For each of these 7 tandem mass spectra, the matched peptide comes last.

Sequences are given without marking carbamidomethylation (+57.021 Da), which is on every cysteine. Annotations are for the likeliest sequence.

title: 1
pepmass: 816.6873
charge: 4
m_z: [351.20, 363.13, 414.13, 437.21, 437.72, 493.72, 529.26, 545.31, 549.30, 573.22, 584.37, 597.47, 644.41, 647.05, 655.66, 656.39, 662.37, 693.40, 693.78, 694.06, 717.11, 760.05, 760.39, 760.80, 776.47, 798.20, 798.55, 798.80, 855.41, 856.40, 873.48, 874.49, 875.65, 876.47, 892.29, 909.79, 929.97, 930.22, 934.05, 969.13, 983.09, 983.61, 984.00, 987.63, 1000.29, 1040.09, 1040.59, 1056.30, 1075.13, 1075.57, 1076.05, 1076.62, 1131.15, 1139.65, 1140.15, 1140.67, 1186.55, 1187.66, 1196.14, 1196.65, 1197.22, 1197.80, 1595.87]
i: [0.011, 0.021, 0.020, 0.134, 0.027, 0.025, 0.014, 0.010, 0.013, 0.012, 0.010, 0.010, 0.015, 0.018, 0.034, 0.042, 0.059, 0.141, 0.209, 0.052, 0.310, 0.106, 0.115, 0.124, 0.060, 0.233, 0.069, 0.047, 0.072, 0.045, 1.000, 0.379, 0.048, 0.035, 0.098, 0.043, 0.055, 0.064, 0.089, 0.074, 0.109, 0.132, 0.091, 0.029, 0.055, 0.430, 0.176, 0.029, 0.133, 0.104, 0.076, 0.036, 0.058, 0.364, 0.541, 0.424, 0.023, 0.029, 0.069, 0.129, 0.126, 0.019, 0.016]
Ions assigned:
- 363.13: y3+
- 662.37: y6+
- 776.47: y7+
- 873.48: y8+
- 437.21: y8++
- 493.72: y9++
- 1186.55: y11+
- 892.29: y16++
- 414.13: b5+
- 798.20: b15++
- 983.09: b18++
- 1075.13: b20++
- 1139.65: b21++
- 1196.65: b22++
- 855.41: y8-H2O+
- 874.49: y8+ isotope
ID: VGDAALQVQNLLQMLRDVLAELPNAIDTDK (90%)
Calculated monoisotopic mass: 3262.7231 Da
Bond coverage: 11 of 29
Protein's organism: Acidithiobacillus caldus
Order not shown by the fragments: V1-A5, L6-M14, R16-V18, A25-D27, T28-K30

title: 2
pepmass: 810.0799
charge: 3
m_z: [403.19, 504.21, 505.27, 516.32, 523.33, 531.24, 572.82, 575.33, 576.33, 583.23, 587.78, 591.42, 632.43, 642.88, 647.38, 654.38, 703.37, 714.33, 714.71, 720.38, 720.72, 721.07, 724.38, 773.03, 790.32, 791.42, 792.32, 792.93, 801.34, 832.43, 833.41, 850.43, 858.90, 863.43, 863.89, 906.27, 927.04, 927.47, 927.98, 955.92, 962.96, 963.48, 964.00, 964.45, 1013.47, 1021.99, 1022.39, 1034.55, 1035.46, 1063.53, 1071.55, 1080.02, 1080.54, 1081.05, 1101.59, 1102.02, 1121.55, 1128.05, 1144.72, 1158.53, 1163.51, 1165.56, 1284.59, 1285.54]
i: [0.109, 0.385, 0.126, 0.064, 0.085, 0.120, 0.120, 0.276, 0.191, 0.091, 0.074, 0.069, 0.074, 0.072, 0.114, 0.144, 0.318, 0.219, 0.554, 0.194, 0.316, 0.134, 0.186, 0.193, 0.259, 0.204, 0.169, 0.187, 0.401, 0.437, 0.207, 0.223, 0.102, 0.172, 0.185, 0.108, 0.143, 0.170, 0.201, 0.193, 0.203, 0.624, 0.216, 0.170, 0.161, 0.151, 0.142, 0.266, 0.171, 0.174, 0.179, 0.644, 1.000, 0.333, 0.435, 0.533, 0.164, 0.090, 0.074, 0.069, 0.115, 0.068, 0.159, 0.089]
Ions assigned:
- 403.19: y3+
- 504.21: y4+
- 575.33: y5+
- 703.37: y6+
- 832.43: y7+
- 963.48: y8+
- 1034.55: y9+
- 1121.55: y10+
- 1284.59: y11+
- 642.88: y11++
- 1080.02: y19++
- 720.72: y19+++
- 1165.56: y21++
- 523.33: b10++
- 1144.72: b11+
- 572.82: b11++
- 654.38: b12++
- 863.43: b16++
- 962.96: b18++
- 1013.47: b19++
- 724.38: b14-H2O++
- 927.47: b17++ or b9-NH3+
- 505.27: y4+ isotope
- 833.41: y7+ isotope
- 1035.46: y9+ isotope
- 1285.54: y11+ isotope
ID: VGLPQAQLHTVYSAMEQATLDR (99%)
Calculated monoisotopic mass: 2427.2216 Da
Bond coverage: 12 of 21
Protein's organism: Acidithiobacillus caldus
Order not shown by the fragments: G2-L3, P4-T10, L20-R22

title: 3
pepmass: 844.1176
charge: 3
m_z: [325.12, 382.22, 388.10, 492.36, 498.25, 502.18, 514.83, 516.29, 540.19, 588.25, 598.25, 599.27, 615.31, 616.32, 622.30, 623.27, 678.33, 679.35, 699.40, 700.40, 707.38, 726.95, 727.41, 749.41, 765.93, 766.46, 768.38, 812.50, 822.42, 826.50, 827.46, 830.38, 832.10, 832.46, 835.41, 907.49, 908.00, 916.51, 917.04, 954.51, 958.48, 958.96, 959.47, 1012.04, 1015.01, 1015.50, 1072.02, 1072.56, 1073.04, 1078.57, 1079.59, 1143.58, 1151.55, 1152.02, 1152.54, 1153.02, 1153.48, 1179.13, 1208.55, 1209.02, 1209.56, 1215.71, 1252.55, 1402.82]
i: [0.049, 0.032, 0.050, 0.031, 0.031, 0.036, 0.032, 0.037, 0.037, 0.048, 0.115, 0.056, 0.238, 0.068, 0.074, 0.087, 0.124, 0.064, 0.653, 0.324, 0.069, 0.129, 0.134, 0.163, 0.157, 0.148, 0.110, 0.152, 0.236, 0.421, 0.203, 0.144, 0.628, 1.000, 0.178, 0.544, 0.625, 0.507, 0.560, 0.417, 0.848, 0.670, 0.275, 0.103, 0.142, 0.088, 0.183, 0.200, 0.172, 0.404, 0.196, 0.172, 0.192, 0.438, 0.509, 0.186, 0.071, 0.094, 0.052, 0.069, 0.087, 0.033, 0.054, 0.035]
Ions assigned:
- 699.40: y6+
- 812.50: y7+
- 678.33: y13++
- 726.95: y14++
- 1078.57: b10+
- 588.25: b11++
- 1402.82: b13+
- 765.93: b15++
- 916.51: b18++
- 1143.58: b22++
- 907.49: b18-H2O++
- 700.40: y6+ isotope
- 1079.59: b10+ isotope
ID: AAWVDLTHLAPVQGASTIPEQVAR (90%)
Calculated monoisotopic mass: 2529.3340 Da
Bond coverage: 7 of 23
Protein's organism: Acidithiobacillus caldus
Order not shown by the fragments: A1-A10, V12-Q13, G14-A15, S16-T17, P19-V22, A23-R24

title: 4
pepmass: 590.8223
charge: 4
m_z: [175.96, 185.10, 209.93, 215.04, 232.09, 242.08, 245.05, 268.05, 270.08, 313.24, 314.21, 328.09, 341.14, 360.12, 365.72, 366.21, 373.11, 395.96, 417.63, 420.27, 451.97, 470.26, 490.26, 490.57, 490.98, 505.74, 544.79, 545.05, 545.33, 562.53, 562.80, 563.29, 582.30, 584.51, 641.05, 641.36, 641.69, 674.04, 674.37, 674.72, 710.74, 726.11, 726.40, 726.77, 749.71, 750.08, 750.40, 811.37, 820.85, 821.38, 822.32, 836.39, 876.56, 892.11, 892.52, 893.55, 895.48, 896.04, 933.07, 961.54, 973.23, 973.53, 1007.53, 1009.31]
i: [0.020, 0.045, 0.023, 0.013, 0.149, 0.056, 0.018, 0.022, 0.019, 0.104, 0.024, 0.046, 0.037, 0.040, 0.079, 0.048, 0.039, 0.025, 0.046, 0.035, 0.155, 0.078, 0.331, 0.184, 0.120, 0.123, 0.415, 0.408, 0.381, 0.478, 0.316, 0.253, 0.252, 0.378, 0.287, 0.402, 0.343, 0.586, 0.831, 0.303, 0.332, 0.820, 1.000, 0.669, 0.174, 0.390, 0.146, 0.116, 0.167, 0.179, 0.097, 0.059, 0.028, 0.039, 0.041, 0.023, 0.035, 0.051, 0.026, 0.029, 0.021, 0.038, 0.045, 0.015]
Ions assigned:
- 232.09: y2+
- 470.26: y8++
- 451.97: y11+++
- 490.26: y12+++
- 641.36: y16+++
- 674.37: y17+++
- 726.40: y19+++
- 750.08: y20+++
- 185.10: b2+
- 242.08: b3+
- 341.14: b4+
- 1007.53: b10+
- 582.30: b11++
- 313.24: a4+
ID: LAGVVHSVEDREELLRPVEGR (95%)
Calculated monoisotopic mass: 2359.2608 Da
Bond coverage: 10 of 20
Protein's organism: Acidithiobacillus caldus
Order not shown by the fragments: H6-E9, L14-E19, G20-R21

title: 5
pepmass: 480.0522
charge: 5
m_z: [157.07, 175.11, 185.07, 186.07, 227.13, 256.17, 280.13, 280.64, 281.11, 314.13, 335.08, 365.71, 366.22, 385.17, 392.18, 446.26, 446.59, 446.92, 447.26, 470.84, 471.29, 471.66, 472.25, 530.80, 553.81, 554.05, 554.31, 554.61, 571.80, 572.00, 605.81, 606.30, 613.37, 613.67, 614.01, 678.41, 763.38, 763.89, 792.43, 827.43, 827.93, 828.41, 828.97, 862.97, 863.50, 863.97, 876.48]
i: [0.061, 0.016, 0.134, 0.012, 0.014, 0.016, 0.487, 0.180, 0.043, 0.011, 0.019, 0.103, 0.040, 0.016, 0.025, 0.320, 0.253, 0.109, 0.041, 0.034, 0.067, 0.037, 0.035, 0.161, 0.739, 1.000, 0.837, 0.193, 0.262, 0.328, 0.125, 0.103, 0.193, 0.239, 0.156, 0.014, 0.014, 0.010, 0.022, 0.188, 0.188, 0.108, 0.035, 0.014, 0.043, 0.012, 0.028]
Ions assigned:
- 446.26: y3+
- 280.13: y4++
- 185.07: b2+
- 530.80: b10++
- 613.67: b17+++
- 571.80: b11-NH3++ or b11-H2O++
ID: LAAGYEAIRDVHDLPTDLRDR (90%)
Calculated monoisotopic mass: 2395.2244 Da
Bond coverage: 4 of 20
Protein's organism: Acidithiobacillus caldus
Order not shown by the fragments: L1-A2, A3-D10, V11-D17, R19-R21

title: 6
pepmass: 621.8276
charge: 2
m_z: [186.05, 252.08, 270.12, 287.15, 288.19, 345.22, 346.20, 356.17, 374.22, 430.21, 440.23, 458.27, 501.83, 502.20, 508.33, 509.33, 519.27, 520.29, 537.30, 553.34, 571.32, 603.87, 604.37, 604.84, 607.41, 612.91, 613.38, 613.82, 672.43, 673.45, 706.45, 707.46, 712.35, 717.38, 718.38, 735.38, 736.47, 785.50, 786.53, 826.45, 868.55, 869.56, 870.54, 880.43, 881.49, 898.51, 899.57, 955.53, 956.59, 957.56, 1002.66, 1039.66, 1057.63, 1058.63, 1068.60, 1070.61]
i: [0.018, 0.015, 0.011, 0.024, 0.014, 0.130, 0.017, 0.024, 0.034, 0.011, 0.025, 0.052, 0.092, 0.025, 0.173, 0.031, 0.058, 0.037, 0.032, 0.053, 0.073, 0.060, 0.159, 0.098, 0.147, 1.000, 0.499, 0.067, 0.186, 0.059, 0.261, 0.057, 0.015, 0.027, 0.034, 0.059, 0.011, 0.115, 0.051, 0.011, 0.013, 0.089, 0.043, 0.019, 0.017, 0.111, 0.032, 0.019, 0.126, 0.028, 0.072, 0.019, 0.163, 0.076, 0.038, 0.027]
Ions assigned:
- 345.22: y3+
- 508.33: y4+
- 607.41: y5+
- 706.45: y6+
- 869.56: y7+
- 956.59: y8+
- 1057.63: y9+
- 287.15: b3+
- 374.22: b4+
- 537.30: b5+
- 735.38: b7+
- 898.51: b8+
- 955.53: b9+
- 1068.60: b10+
- 1039.66: y9-H2O+
- 356.17: b4-H2O+
- 519.27: b5-H2O+
- 717.38: b7-H2O+
- 718.38: b7-NH3+
- 880.43: b8-H2O+
- 612.91: p-H2O++
- 736.47: b7+ isotope
- 899.57: b8+ isotope
- 957.56: y8+ isotope
- 1058.63: y9+ isotope
ID: GQTSYVVYGLR (99%)
Calculated monoisotopic mass: 1241.6404 Da
Bond coverage: 9 of 10
Order not shown by the fragments: G1-Q2

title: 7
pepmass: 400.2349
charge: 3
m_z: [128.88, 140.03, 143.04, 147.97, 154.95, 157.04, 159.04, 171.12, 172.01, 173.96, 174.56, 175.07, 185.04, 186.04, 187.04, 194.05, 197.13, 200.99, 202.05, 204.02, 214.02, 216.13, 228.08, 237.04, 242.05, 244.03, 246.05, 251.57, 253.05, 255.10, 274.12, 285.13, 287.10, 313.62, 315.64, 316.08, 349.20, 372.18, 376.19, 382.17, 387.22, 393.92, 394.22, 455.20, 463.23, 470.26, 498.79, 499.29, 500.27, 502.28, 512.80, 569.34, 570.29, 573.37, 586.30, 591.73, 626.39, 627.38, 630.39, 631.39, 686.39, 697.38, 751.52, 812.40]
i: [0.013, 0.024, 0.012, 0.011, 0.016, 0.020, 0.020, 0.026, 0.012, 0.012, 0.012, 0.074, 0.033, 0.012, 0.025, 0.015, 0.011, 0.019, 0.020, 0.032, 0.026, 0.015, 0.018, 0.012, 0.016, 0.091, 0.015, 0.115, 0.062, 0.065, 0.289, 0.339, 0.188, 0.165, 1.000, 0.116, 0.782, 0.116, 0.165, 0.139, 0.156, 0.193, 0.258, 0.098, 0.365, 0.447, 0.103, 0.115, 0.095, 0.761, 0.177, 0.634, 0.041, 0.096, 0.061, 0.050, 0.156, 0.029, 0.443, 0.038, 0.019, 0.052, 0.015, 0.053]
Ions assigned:
- 175.07: y1+
- 274.12: y2+
- 387.22: y3+
- 502.28: y4+
- 251.57: y4++
- 573.37: y5+
- 287.10: y5++
- 630.39: y6+
- 315.64: y6++
- 470.26: b4+
- 569.34: b5+
- 285.13: b5++
- 626.39: b6+
- 313.62: b6++
- 697.38: b7+
- 349.20: b7++
- 812.40: b8+
- 463.23: b9++
- 382.17: b3-NH3+
- 512.80: b10++ or y10-H2O++
- 394.22: p-H2O+++
- 570.29: b5+ isotope
- 627.38: b6+ isotope
- 631.39: y6+ isotope
ID: RLEAVGADIVR (99%)
Calculated monoisotopic mass: 1197.6830 Da
Bond coverage: 7 of 10
Protein's organism: Acidithiobacillus caldus
Order not shown by the fragments: R1-A4

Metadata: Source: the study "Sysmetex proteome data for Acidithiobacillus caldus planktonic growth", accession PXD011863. Source organism: Acidithiobacillus caldus. Enzymatic digestion was performed using trypsin. Measurements were performed with LTQ Orbitrap Elite as the instrument. Fragment masses are of low resolution, good to about 0.5 m/z.